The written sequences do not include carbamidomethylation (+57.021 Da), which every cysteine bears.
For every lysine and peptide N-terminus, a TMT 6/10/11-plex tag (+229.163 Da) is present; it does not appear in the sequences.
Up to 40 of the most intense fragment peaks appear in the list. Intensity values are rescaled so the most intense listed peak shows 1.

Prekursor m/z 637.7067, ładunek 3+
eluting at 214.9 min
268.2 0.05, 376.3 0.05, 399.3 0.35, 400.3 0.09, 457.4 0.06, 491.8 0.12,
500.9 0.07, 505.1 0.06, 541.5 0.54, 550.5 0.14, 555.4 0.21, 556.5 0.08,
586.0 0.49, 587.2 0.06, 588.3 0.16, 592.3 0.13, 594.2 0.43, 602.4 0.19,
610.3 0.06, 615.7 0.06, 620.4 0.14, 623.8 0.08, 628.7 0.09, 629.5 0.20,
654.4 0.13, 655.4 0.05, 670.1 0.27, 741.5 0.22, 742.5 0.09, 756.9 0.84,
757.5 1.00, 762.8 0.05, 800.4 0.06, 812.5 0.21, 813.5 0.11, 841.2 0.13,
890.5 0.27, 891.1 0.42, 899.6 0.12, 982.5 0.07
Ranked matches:
1. QIDDVLSVASVRPAVL (prob. 0.99)
Elemental formula: C82[13C]4H148N21[15N]O26; Theoretical neutral mass: 1910.1040 Da; Error: -3.0 ppm; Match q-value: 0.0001; Peptide ends: one end was not made by the enzyme; Order taken from the database: Q1-V5, S7-V8, P13-A14
Fragment assignments:
| m/z | ion |
|---|---|
| 399.3 | y4 |
| 555.4 | y5 |
| 654.4 | y6 |
| 741.5 | y7 |
| 812.5 | y8 |
| 800.4 | b5 |
| 457.4 | b6^2 |
| 550.5 | b8^2 |
| 586.0 | b9^2 |
| 629.5 | b10^2 |
| 756.9 | b12^2 |
| 841.2 | b14^2 |
| 890.5 | b15^2 |
| 982.5 | b7-H2O |
| 541.5 | b8-H2O^2 |
| 620.4 | b10-H2O^2 |
| 670.1 | b11-H2O^2 |
| 400.3 | y4 iso1 |
| 655.4 | y6 iso1 |
| 742.5 | y7 iso1 |
| 813.5 | y8 iso1 |

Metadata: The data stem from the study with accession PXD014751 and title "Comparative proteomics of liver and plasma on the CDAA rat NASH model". Organism of origin: Rattus norvegicus. Experimental condition: strain: Han Wistar (RjHan:WI); time: 12 weeks on diet; diet: CDAA and CSAA animals mixed in one TMT plex. Proteins were digested with trypsin. The peptide ions were fragmented by CID; the mass spectrometer was Orbitrap Fusion Lumos. Fragment tolerance: 0.5 m/z.